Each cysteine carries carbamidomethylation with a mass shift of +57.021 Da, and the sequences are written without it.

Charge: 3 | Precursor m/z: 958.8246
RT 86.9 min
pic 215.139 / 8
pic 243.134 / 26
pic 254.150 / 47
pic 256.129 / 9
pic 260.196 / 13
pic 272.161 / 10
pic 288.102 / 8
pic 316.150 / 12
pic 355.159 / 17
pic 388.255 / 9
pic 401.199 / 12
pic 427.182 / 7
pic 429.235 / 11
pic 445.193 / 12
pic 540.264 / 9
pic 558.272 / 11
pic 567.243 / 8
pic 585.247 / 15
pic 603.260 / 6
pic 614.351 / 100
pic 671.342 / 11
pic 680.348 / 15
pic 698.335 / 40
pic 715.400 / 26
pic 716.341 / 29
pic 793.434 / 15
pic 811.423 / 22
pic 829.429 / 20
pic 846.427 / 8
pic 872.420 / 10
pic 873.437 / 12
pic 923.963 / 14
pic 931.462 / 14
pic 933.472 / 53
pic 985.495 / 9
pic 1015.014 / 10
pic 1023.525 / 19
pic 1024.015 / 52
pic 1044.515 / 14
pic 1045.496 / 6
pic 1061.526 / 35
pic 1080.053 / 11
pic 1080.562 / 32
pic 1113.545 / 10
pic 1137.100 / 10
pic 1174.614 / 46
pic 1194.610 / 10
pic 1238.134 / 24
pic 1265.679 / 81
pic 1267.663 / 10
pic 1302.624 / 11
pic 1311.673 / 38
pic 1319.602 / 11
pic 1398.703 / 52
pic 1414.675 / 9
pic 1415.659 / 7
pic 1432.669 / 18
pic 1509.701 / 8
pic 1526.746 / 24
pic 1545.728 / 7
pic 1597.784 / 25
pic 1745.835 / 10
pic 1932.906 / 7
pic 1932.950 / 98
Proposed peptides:
  GTLESDLILSTFAQSHLQSMTPEQLK	near certain
Molecular formula: C125H204N32O43S
Theoretical neutral mass: 2873.4481 Da
Explained intensity: 65%
Bonds covered: 18 of 25
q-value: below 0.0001
Protein: Succinate dehydrogenase assembly factor 2, mitochondrial (SMACR_04032, A0A8S8ZMN1)
Matched peaks: 614.351 y5, 1932.950 y17, 933.472 y8, 1398.703 y12, 254.150 b3-H2O, 1174.614 y10, 698.335 b7-H2O, 1311.673 y11, 1061.526 y9, 716.341 b7, 243.134 internal-LE, 715.400 y6, 1597.784 y14, 1526.746 y13, 811.423 b8-H2O, 829.429 b8, 1023.525 y18++, 355.159 internal-PEQ, 585.247 b6-H2O, 1044.515 y9-NH3, 260.196 y2, 401.199 b4, 316.150 internal-SDL, 445.193 internal-LESD, 429.235 internal-SDLI, 1080.053 y19++, 1015.014 b19++, 272.161 b3, 388.255 y3, 846.427 y7, 215.139 internal-TL, 603.260 b6

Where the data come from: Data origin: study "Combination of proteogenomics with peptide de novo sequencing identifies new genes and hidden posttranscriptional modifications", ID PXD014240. The origin of the sample is Sordaria macrospora. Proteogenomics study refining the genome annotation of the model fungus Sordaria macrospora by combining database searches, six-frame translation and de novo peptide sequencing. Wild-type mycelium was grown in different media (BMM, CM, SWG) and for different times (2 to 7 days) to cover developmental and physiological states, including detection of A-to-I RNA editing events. The sample: strain: R19027 (wild type); genotype: wild type; genome: PRJNA391581; material: mycelium; time: 7 days; medium: BMM liquid medium; method: trypsin digestion, pH 8. Proteins were proteolysed with trypsin.